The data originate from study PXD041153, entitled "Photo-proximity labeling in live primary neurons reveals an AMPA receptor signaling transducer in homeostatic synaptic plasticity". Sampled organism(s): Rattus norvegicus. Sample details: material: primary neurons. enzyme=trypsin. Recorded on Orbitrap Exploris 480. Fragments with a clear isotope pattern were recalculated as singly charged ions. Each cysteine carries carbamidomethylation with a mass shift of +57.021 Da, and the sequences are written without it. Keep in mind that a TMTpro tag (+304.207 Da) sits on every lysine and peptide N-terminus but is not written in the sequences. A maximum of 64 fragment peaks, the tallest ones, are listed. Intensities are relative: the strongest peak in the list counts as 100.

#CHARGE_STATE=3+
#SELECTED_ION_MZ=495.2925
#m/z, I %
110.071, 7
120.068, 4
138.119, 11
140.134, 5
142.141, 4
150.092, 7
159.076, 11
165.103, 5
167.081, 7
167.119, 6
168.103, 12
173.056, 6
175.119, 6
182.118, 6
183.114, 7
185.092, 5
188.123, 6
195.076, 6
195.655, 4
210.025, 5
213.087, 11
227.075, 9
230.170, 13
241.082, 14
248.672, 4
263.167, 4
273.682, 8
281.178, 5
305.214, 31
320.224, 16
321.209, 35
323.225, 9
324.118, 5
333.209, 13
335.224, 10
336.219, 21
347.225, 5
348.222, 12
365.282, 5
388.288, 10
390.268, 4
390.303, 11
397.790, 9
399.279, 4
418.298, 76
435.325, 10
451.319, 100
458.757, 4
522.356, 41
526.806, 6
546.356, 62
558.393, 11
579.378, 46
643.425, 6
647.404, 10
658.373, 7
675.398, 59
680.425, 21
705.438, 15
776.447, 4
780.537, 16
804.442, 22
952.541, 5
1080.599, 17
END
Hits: {"LQEETGAK": 0.99}
Elemental formula: C52[13C]14H112N12[15N]4O21
Theoretical neutral mass: 1482.8539 Da
Bonds covered: 7 of 7
Precursor neutral mass: 1482.856 Da
Ions assigned:
internal TG 159.076
tag ion 305.214
a1+ 390.303
b1+ 418.298
y1+ 451.319
y2+ 522.356
b2+ 546.356
y3+ 579.378
a3+ 647.404
b3-NH3+ 658.373
b3+ 675.398
y4+ 680.425
a4+ 776.447
b4+ 804.442